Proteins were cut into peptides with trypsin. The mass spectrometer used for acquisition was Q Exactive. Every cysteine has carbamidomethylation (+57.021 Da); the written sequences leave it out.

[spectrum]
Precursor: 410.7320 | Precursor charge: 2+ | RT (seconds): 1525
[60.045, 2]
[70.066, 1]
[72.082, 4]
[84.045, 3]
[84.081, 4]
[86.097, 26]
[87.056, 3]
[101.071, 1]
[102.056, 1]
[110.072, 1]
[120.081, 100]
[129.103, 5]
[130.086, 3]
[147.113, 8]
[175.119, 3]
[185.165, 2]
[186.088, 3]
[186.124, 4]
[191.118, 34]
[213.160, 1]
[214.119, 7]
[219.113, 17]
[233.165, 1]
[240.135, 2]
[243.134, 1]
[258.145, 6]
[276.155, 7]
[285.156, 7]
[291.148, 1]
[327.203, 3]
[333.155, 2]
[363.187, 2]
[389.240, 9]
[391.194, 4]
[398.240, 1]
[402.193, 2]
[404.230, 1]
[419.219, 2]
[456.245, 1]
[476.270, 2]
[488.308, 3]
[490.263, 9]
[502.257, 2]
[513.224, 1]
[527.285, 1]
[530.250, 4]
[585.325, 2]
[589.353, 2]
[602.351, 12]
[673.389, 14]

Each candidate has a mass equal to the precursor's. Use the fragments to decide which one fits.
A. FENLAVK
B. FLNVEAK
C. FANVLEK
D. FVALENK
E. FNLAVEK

C - FANVLEK.

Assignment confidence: 0.99
Peak identities:
| m/z | ion |
|---|---|
| 147.113 | y1 +K |
| 276.155 | y2 +E |
| 389.240 | y3 +L |
| 488.308 | y4 +V |
| 602.351 | y5 +N |
| 673.389 | y6 +A |
| 219.113 | b2 +FA |
| 333.155 | b3 +N |
| 129.103 | y1-H2O |
| 130.086 | y1-NH3 |
| 258.145 | y2-H2O |
| 585.325 | y5-NH3 |
| 191.118 | a2 |
| 185.165 | internal VL-CO |
| 186.088 | internal AN |
| 186.124 | internal NV-CO |
| 213.160 | internal VL |
| 214.119 | internal NV |
| 243.134 | internal LE |
| 285.156 | internal ANV |
| 327.203 | internal NVL |
| 398.240 | internal ANVL |
| 456.245 | internal NVLE |
| 72.082 | Imm-V |
| 84.045 | Imm-E-H2O |
| 84.081 | Imm-K-NH3 |
| 86.097 | Imm-L/I |
| 87.056 | Imm-N |
| 102.056 | Imm-E |
| 120.081 | Imm-F |